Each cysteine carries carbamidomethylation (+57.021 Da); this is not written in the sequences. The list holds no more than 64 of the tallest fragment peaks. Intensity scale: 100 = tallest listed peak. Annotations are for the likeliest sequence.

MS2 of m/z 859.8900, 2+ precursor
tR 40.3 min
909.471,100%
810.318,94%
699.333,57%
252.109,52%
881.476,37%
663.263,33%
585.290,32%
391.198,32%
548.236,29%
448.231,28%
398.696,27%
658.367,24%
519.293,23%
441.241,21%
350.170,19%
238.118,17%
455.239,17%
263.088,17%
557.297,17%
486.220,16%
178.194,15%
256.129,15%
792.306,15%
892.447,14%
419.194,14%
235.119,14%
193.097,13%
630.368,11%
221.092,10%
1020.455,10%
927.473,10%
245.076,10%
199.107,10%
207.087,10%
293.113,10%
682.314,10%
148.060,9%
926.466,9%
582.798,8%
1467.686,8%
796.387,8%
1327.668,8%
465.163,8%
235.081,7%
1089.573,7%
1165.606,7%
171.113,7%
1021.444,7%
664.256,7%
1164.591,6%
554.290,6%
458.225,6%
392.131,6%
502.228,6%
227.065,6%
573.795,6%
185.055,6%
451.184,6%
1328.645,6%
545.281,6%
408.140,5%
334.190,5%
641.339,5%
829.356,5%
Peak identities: 148.060 = y_1; 171.113 = int PT-CO; 193.097 = int GY-CO; 199.107 = int PT; 221.092 = int GY; 235.081 = b_2-NH3; 235.119 = int PH; 238.118 = int PTG-H2O; 245.076 = y_2-H2O; 252.109 = b_2; 256.129 = int PTG; 263.088 = y_2; 293.113 = int YE; 334.190 = int PHV; 392.131 = y_3; 398.696 = b_7++; 408.140 = int YED; 419.194 = int PTGY; 448.231 = int NPHV; 451.184 = int TGYE; 455.239 = b_8++; 458.225 = a_4; 465.163 = int GYED; 486.220 = b_4; 545.281 = b_10-H2O++; 548.236 = int PTGYE; 554.290 = b_10++; 557.297 = a_5; 573.795 = b_11-H2O++; 582.798 = b_11++; 585.290 = b_5; 658.367 = int PHVNPL; 663.263 = int PTGYED; 682.314 = b_6-NH3; 699.333 = b_6; 792.306 = y_7-H2O; 796.387 = b_7; 810.318 = y_7; 881.476 = a_8; 892.447 = b_8-NH3; 909.471 = b_8; 1020.455 = y_9; 1089.573 = b_10-H2O; 1164.591 = b_11; 1327.668 = b_12; 1467.686 = y_13
Putative IDs: {"HNPHVNPLPTGYEDE": "99%"}
Modifications: none | Molecular formula: C75H107N21O26 | Theoretical neutral mass: 1717.7696 Da | Precursor mass error: -2.4 ppm | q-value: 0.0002 | Taxon: Homo sapiens | Measured neutral mass: 1717.765 Da | Residues whose order the peaks leave open: H1-N2, P3-H4, P9-T10

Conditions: Organism(s): Homo sapiens. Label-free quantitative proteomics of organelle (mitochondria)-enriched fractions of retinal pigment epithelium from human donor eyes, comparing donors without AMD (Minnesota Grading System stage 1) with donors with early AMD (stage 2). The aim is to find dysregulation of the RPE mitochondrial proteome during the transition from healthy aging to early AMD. Experimental condition: material: retinal pigment epithelium, organelle-enriched fraction; clinical group: no AMD (Minnesota Grading System stage 1). The protein sample was treated with trypsin for digestion. Recorded on Orbitrap Fusion Lumos.